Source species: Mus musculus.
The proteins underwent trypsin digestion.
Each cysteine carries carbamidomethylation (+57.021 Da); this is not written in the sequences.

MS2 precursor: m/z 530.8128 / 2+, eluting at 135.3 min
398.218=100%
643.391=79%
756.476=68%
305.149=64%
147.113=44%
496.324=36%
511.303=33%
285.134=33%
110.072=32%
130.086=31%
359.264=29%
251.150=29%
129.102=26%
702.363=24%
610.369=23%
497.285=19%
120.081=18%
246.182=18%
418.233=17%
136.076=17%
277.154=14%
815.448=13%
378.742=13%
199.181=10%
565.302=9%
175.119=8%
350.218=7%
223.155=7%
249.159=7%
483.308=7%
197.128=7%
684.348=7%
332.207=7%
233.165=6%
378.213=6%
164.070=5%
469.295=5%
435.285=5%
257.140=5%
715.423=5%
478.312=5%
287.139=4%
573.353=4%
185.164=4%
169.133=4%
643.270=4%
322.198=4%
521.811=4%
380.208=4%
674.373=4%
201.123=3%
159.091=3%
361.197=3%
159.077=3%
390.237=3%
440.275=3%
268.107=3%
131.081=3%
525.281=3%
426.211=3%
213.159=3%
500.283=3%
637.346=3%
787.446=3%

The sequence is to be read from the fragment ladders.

The 2+ precursor at m/z 530.8128 corresponds to a neutral mass of 1059.611 Da.

Beginning at water plus a proton (19.018), read the y ions from the C-terminus:
y1 147.113: +128.095 = K
y2 246.182: +99.069 = V
y3 359.264: +113.082 = L/I
y4 496.324: +137.060 = H
y5 643.391: +147.067 = F
y6 756.476: +113.085 = L/I
Gap between the last y ion and the whole peptide (MH+): 304.14 = an open gap

Reading from the N-terminal end, the b series starts at a proton (1.007):
b 305.149: +304.142 = an open gap
b 418.233: +113.084 = L/I
b 565.302: +147.069 = F
b 702.363: +137.061 = H
b 815.448: +113.085 = L/I
MH+ less water exceeds the last b ion by 227.16, corresponding to perhaps K + V (order unknown)

From these steps alone: <gap 304.142>LFHLVK. Read L as L or I.

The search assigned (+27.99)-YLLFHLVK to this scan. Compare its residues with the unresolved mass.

(+27.99)-YL accounts for the 304.142 gap (calc. 304.142).
Calculated mass 1059.612 Da; observed 1059.611 Da.

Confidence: good
Peak identities: 110.07: imm(H), 120.08: imm(F), 129.10: y1-H2O, 130.09: y1-NH3, 136.08: imm(Y), 147.11: y1, 164.07: a1, 185.16: int(LV-CO), 213.16: int(LV), 223.16: int(HL-CO), 246.18: y2, 251.15: int(HL), 257.14: int(FH-CO), 277.15: a2, 285.13: int(FH), 287.14: b2-H2O, 305.15: b2, 322.20: y5²⁺, 350.22: int(HLV), 359.26: y3, 378.74: y6²⁺, 390.24: a3, 398.22: int(LFH), 418.23: b3, 435.29: y7²⁺, 478.31: y4-H2O, 496.32: y4, 497.29: int(FHLV), 511.30: int(LLFH), 521.81: precursor-H2O²⁺, 565.30: b4, 643.39: y5, 684.35: b5-H2O, 702.36: b5, 756.48: y6, 787.45: a6, 815.45: b6